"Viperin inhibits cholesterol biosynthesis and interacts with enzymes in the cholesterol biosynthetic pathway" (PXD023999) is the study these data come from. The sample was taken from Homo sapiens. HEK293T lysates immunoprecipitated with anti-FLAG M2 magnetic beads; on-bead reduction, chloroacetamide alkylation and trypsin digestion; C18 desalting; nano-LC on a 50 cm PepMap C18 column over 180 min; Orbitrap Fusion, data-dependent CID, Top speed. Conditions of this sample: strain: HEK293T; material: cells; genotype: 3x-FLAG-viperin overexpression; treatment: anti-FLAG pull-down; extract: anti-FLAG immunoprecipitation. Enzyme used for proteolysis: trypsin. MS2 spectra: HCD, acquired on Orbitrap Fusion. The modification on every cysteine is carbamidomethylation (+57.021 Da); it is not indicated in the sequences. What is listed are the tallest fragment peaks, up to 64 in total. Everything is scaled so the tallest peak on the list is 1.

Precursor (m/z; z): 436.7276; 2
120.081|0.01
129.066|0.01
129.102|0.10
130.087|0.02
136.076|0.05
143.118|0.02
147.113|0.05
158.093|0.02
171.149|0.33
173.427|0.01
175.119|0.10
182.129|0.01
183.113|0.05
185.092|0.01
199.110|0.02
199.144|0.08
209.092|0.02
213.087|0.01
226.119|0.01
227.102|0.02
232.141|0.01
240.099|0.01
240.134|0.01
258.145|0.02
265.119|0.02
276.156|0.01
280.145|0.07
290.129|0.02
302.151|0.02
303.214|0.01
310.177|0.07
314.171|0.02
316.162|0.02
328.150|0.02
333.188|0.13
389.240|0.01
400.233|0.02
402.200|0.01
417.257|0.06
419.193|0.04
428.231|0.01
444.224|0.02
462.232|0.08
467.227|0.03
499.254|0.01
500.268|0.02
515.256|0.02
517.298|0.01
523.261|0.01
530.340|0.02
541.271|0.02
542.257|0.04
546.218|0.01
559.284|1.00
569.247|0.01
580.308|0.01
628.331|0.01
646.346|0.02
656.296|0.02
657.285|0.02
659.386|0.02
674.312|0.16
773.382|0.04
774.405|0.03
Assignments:
m/z 175.119: y1 +R
m/z 232.141: y2 +G
m/z 333.188: y3 +T
m/z 462.232: y4 +E
m/z 559.284: y5 +P
m/z 280.145: y5++
m/z 674.312: y6 +D
m/z 773.382: y7 +V
m/z 199.144: b2 +VV
m/z 314.171: b3 +D
m/z 158.093: y1-NH3
m/z 316.162: y3-NH3
m/z 444.224: y4-H2O
m/z 541.271: y5-H2O
m/z 542.257: y5-NH3
m/z 656.296: y6-H2O
m/z 657.285: y6-NH3
m/z 171.149: a2
m/z 185.092: int. DP-CO
m/z 209.092: int. PE-H2O
m/z 213.087: int. DP
m/z 227.102: int. PE
m/z 328.150: int. PET
Best match: VVDPETGR - 0.99
Molecular formula: C36H61N11O14; Monoisotopic mass: 871.4399 Da; Precursor error: +0.8 ppm; Explained intensity: 70%; Cleavages seen: 7 of 7; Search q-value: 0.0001; Organism: Homo sapiens; Order not shown by the fragments: none